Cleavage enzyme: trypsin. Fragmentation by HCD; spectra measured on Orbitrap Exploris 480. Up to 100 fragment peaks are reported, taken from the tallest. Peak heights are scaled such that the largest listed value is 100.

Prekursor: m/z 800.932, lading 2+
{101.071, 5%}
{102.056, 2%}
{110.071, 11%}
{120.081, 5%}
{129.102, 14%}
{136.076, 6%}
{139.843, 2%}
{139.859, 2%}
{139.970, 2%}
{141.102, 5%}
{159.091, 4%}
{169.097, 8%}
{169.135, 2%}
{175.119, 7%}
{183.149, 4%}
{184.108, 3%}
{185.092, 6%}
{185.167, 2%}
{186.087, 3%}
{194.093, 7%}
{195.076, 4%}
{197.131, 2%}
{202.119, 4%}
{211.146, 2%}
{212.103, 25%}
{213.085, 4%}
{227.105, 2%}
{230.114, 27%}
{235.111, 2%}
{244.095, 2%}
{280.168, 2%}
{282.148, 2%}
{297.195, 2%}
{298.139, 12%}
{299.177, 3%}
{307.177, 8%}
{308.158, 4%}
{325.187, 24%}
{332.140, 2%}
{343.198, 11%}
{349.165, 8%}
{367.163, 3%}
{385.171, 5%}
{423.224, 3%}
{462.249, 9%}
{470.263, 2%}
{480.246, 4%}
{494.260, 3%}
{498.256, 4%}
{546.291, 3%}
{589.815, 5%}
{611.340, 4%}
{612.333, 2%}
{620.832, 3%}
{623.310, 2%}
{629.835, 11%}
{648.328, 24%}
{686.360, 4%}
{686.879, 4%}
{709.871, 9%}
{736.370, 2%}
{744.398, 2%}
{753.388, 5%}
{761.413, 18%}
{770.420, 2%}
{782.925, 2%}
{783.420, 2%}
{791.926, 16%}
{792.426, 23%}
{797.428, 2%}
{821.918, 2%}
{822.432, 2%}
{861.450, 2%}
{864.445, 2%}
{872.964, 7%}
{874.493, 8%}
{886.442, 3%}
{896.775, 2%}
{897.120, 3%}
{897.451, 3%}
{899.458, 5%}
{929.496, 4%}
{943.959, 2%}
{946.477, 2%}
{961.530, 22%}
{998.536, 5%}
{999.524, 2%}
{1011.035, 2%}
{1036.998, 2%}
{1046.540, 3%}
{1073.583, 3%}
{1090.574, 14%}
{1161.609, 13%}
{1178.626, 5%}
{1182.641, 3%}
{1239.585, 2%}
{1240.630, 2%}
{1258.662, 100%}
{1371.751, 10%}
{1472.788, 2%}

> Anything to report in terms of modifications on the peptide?
Yes; propionamide on C12.

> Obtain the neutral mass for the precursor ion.
With 1.00728 as the proton mass, (m/z − 1.00728) × 2 = 1599.849 Da.

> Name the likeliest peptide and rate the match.
QTLPAESLIWIC(+71.04)R
Confidence in the match: probable, 90%
Other candidates: -

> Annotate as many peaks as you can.
101.07 a1 | 102.06 immonium E | 141.10 internal PA-CO | 159.09 immonium W | 169.10 internal PA | 175.12 y1 | 183.15 internal LP-CO | 202.12 a2 | 211.15 internal LP | 212.10 b2-H2O | 213.09 b2-NH3 | 230.11 b2 | 298.14 internal PAE | 325.19 b3-H2O | 332.14 y2-NH3 | 343.20 b3 | 349.17 y2 | 385.17 internal PAES | 423.22 b4-NH3 | 462.25 y3 | 494.26 b5-NH3 | 498.26 internal PAESL | 611.34 internal PAESLI | 620.83 y10-H2O(2+) | 629.84 y10(2+) | 648.33 y4 | 761.41 y5 | 791.93 prec-H2O(2+) | 792.43 prec-H2O(2+) 13C | 822.43 b8-H2O | 874.49 y6 | 961.53 y7 | 1090.57 y8 | 1161.61 y9 | 1258.66 y10 | 1371.75 y11 | 1472.79 y12

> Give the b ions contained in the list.
b2 and b3.

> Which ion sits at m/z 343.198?
The ion b3 accounts for m/z 343.198: the first 3 residues (QTL), charge 1+.

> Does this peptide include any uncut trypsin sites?
It has none.